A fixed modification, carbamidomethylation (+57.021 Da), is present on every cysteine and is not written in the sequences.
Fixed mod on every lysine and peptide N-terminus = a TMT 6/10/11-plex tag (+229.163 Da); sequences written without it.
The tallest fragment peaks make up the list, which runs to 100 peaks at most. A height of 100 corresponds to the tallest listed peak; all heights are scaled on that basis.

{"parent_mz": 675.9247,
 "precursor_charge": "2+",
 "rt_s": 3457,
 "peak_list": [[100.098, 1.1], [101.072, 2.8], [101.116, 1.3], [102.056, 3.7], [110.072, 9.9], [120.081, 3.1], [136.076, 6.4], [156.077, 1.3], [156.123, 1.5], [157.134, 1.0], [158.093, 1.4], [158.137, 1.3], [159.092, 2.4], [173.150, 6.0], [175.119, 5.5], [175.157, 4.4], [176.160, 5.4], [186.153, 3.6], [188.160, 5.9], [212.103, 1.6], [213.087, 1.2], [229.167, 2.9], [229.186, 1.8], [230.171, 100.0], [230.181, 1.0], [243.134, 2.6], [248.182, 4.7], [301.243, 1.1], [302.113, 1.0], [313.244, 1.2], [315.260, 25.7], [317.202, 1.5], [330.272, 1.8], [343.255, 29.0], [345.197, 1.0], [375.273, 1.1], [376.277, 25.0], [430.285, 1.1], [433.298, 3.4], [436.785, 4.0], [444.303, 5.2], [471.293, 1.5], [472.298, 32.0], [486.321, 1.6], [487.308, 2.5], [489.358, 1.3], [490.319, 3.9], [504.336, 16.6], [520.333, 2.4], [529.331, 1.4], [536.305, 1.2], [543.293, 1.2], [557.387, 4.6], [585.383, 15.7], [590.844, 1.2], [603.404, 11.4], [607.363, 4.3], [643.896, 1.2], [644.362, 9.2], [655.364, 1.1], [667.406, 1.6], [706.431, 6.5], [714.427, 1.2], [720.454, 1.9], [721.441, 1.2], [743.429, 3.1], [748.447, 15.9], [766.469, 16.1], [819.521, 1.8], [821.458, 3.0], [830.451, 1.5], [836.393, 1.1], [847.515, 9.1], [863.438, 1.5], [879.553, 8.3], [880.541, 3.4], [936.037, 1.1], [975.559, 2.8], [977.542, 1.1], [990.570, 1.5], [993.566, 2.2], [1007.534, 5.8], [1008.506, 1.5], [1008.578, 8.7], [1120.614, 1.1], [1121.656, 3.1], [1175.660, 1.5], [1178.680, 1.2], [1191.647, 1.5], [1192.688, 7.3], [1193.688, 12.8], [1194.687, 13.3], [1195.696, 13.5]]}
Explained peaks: 376.277 y1 | 504.336 y2 | 603.404 y3 | 766.469 y4 | 879.553 y5 | 343.255 b1 | 472.298 b2 | 585.383 b3 | 748.447 b4 | 847.515 b5 | 487.308 y2-NH3 | 315.260 a1 | 444.303 a2 | 557.387 a3 | 720.454 a4 | 819.521 a5 | 667.406 parent-NH3(2+) | 243.134 internal EI | 101.072 immonium Q | 102.056 immonium E | 136.076 immonium Y | 230.171 tag ion
Hits:
1. IEIYVQK (prob. 99%)
Mods: only the fixed ones; Calculated monoisotopic mass: 1349.8324 Da; Precursor mass error: +1.8 ppm; Matched intensity: 61%; Backbone bonds with an ion: 6 of 6; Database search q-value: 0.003; Neutral mass: 1349.835 Da; Residues whose order the peaks leave open: none

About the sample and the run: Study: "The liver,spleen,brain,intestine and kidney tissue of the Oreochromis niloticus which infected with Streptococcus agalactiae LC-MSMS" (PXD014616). Sample organism: Oreochromis niloticus niloticus. Experimental condition: fraction: 5. The protease here was trypsin. The peptide ions were fragmented by HCD; the mass spectrometer was Q Exactive.